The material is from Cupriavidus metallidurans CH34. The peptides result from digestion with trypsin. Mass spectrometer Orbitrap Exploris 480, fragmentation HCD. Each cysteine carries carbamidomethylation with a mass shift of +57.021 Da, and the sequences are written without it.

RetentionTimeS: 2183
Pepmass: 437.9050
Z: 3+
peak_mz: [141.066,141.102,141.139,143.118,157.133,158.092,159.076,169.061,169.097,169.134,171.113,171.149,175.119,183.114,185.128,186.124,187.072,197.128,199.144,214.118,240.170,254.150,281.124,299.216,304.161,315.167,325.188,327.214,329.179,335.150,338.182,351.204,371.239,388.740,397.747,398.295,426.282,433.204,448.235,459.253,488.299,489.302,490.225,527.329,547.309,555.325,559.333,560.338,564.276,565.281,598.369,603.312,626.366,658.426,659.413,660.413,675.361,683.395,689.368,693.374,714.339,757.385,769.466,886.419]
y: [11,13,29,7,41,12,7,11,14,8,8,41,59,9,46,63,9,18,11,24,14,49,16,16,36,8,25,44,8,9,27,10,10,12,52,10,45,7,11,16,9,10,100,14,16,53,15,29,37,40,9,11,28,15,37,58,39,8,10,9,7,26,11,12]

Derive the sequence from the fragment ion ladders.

From precursor m/z 437.9050 and charge 3+, the neutral mass comes to 1310.693 Da.

y-ion ladder, read starting at the C-terminus, from H2O plus a proton (19.018):
y1 175.119: +156.101 = R
y2 304.161: +129.042 = E
y3 433.204: +129.043 = E
y4 490.225: +57.021 = G
y5 603.312: +113.087 = L/I
y7 757.385: +154.073 = a mass that would fit G + P
y8 886.419: +129.034 = E
Delta (MH+ - last y): 425.28 = a stretch that the mass alone does not identify

Reading the b ions from the N-terminus, with a proton (1.007) as the start:
b? 327.214: +326.207 = a stretch that the mass alone does not identify
b? 426.282: +99.068 = V
b? 555.325: +129.043 = E
b? 626.366: +71.041 = A

The complement of y 603.312 lies 83.03 from b 626.366: T(-18.01)

That gives {326.207}VEAT(-18.01)LGEER; these steps do not settle the rest. Leu and Ile weigh the same, so both are written L.

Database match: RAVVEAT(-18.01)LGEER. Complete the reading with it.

The gap of 326.207 is RAV, calculated 326.207.
Total: 1310.694 Da calculated, 1310.693 Da from the precursor.

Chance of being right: 0.90
Annotated peaks: 158.092 = y1-NH3, 175.119 = y1, 254.150 = T(-18.01)LG internal, 299.216 = a3, 304.161 = y2, 325.188 = AT(-18.01)LG internal, 327.214 = b3, 426.282 = b4, 433.204 = y3, 490.225 = y4, 527.329 = a5, 555.325 = b5, 598.369 = a6, 603.312 = y5, 626.366 = b6, 757.385 = y7, 886.419 = y8